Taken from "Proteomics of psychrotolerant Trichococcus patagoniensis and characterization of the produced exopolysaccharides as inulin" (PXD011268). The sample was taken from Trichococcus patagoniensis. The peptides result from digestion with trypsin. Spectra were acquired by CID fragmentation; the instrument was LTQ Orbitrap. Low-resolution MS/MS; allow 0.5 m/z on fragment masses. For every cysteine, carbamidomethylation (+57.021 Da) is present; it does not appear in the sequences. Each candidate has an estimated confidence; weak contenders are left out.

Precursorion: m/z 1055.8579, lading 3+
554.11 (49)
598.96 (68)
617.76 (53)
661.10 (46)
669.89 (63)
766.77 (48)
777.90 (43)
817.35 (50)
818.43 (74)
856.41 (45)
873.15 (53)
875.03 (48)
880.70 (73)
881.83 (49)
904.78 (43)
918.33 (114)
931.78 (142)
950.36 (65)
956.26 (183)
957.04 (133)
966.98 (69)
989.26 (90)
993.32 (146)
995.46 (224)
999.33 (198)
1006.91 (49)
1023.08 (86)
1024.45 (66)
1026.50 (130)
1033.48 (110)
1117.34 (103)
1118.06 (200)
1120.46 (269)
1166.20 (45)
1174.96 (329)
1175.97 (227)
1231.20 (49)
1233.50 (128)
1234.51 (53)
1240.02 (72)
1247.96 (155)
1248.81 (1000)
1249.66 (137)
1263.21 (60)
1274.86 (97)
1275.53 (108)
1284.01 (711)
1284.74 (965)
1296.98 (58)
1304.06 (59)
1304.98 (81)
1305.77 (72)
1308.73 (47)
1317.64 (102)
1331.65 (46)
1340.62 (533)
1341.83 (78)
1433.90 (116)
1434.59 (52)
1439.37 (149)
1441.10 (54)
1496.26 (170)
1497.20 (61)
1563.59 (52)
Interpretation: VAEWLAFDEDTKTELLAISDEKELEDR
Conf.: secure
Modifications: none
Chemical formula: C139H217N33O51
Theoretical neutral mass: 3164.5401 Da
Share of listed intensity explained: 55%
Cleavages seen: 19 of 26
From protein: phosphoglucomutase (alpha-D-glucose-1,6-bisphosphate-dependent) (C8U37_10249, A0A2T5IQ57)
Position in protein: 6-32
Organism: Trichococcus patagoniensis
Observed mass: 3164.552 Da
Residues the ladder does not order: E9-D10, T11-E14, E21-K22, L24-D26
Ions assigned: y5 661.10; b7 817.35; b14^2 818.43; b15^2 875.03; y7 918.33; b16^2 931.78; y24^3 956.26; b17^2 966.98; y17^2 995.46; y25^3 999.33; y26^3 1023.08; y8 1033.48; y19^2 1117.34; y9 1120.46; y20^2 1174.96; y10 1233.50; y10+i 1234.51; y21^2 1248.81; y22-17^2 or y22-18^2 1275.53; y22^2 1284.01; b23^2 1317.64; y23^2 1340.62; y24^2 1433.90; b26^2 1496.26